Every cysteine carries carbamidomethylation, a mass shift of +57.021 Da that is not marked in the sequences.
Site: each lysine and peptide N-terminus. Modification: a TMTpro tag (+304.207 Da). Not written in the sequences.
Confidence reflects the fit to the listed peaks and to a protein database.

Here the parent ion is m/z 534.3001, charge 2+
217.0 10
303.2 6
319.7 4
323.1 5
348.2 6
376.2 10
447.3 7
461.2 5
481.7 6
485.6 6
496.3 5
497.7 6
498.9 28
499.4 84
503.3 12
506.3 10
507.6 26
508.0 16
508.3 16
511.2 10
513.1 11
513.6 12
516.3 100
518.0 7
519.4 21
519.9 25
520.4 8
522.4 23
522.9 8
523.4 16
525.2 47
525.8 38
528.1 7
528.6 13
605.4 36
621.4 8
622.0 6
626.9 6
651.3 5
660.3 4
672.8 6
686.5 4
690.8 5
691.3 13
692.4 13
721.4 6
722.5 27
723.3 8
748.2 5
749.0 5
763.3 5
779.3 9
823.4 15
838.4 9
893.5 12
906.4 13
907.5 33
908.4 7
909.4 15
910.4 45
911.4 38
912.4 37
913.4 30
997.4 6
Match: AAGFAGNR - probable
Mass error: +1.1 ppm
Intensity explained: 15%
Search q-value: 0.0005
Observed mass: 1066.586 Da
Stretches of unproven order: G3-F4
Explained peaks:
217.0 10 ?
303.2 6 ?
319.7 4 ?
323.1 5 ?
348.2 6 a1
376.2 10 b1
447.3 7 b2
461.2 5 ?
481.7 6 ?
485.6 6 ?
496.3 5 ?
497.7 6 ?
498.9 28 ?
499.4 84 ?
503.3 12 ?
506.3 10 ?
507.6 26 ?
508.0 16 ?
508.3 16 ?
511.2 10 ?
513.1 11 ?
513.6 12 ?
516.3 100 ?
518.0 7 ?
519.4 21 ?
519.9 25 ?
520.4 8 ?
522.4 23 ?
522.9 8 ?
523.4 16 ?
525.2 47 precursor-H2O++
525.8 38 ?
528.1 7 ?
528.6 13 ?
605.4 36 ?
621.4 8 y6
622.0 6 ?
626.9 6 ?
651.3 5 b4
660.3 4 ?
672.8 6 ?
686.5 4 ?
690.8 5 ?
691.3 13 ?
692.4 13 y7
721.4 6 ?
722.5 27 b5
723.3 8 b5 iso1
748.2 5 ?
749.0 5 ?
763.3 5 ?
779.3 9 b6
823.4 15 ?
838.4 9 ?
893.5 12 b7
906.4 13 ?
907.5 33 ?
908.4 7 ?
909.4 15 ?
910.4 45 ?
911.4 38 ?
912.4 37 ?
913.4 30 ?
997.4 6 ?

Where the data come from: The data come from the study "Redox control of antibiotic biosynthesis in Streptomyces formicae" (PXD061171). The material is from Streptomyces formicae. Conditions of this sample: material: whole-cell biomass; medium: SFM agar; time: 5 days growth. The enzyme used for digestion was trypsin. Acquired on Orbitrap Eclipse with CID. Low-resolution MS/MS; allow 0.5 m/z on fragment masses.